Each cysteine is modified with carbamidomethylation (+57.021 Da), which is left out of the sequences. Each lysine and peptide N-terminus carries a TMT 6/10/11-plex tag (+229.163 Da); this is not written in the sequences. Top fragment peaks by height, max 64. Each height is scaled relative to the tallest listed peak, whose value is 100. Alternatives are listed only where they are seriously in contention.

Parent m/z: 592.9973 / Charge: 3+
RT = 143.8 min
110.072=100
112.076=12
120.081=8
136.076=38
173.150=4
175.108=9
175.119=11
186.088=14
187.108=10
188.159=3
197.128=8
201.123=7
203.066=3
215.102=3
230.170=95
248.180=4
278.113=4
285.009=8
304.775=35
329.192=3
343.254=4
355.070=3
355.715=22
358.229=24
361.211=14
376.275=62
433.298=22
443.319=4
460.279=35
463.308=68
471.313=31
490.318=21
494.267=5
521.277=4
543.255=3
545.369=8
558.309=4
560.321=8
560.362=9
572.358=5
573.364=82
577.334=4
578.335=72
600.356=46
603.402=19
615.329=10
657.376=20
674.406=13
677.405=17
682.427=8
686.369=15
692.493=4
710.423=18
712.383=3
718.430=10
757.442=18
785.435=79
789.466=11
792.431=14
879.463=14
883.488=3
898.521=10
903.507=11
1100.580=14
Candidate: QLEGQLSDVN[Deamidated]SK
Confidence: confident, 99%
Elemental formula: C70[13C]8H131N17[15N]2O27
Intensity explained: 48%
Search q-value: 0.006
Residues the ladder does not order: none
Peak assignments:
376.28,y1
463.31,y2
578.34,y3
677.41,y4
792.43,y5
879.46,y6
358.23,b1
471.31,b2
600.36,b3
657.38,b4
785.44,b5
898.52,b6
1100.58,b8
560.32,y3-H2O
443.32,a2
572.36,a3
757.44,a5
230.17,cleaved tag

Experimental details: Sample source (organism): Platynereis dumerilii. Recorded for this sample: material: head; time: immature; mixed in run: new moon and free-running full moon, immature heads. The protein sample was treated with trypsin for digestion. Fragmentation: HCD; instrument: Q Exactive.